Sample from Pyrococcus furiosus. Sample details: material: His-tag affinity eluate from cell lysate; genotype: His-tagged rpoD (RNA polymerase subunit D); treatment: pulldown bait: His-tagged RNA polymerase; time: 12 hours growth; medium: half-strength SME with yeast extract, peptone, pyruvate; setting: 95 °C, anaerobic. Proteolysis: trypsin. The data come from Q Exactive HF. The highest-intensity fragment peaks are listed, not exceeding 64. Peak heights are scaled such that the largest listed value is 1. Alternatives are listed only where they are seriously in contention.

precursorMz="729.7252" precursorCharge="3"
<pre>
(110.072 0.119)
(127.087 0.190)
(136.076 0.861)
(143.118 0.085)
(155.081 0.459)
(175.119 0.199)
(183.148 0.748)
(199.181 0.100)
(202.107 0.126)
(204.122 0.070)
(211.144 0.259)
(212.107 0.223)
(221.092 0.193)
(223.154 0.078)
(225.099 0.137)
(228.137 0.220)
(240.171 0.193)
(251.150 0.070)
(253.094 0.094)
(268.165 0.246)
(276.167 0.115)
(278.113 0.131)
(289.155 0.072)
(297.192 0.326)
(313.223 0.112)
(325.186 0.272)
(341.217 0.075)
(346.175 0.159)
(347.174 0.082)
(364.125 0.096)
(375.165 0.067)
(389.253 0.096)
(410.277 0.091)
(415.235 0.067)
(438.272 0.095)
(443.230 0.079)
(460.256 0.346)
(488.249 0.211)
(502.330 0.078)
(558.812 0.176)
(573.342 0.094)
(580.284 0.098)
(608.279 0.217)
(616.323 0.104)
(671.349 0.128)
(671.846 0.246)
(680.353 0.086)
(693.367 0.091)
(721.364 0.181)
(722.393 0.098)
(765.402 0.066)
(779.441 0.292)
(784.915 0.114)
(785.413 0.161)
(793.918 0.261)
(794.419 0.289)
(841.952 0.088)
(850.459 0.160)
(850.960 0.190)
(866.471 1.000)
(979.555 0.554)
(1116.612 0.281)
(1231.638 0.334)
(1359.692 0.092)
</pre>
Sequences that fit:
- YGGPIIGGIQDHISGGYLLTR, probability 99%
Elemental formula: C99H155N27O29
Theoretical neutral mass: 2186.1484 Da
Matched intensity: 77%
Bond coverage: 16 of 20
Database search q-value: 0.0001
Measured neutral mass: 2186.154 Da
Assignments: 175.119 (y1+), 276.167 (y2+), 389.253 (y3+), 502.330 (y4+), 779.441 (y7+), 866.471 (y8+), 979.555 (y9+), 1116.612 (y10+), 558.812 (y10++), 1231.638 (y11+), 616.323 (y11++), 1359.692 (y12+), 680.353 (y12++), 765.402 (y14++), 793.918 (y15++), 850.459 (y16++), 221.092 (b2+), 278.113 (b3+), 375.165 (b4+), 488.249 (b5+), 671.349 (y12-H2O++), 671.846 (y12-NH3++), 784.915 (y15-H2O++), 785.413 (y15-NH3++), 841.952 (y16-NH3++), 460.256 (a5+), 127.087 (GP-CO internal), 155.081 (GP internal), 183.148 (PI-CO internal), 211.144 (PI internal), 223.154 (HI-CO internal), 225.099 (DH-CO internal), 251.150 (HI internal), 253.094 (DH internal), 268.165 (GPI internal), 325.186 (GGPI internal), 341.217 (IIGG internal), 438.272 (PIIGG internal), 110.072 (immonium H), 136.076 (immonium Y), 794.419 (y15++ M+1), 850.960 (y16++ M+1)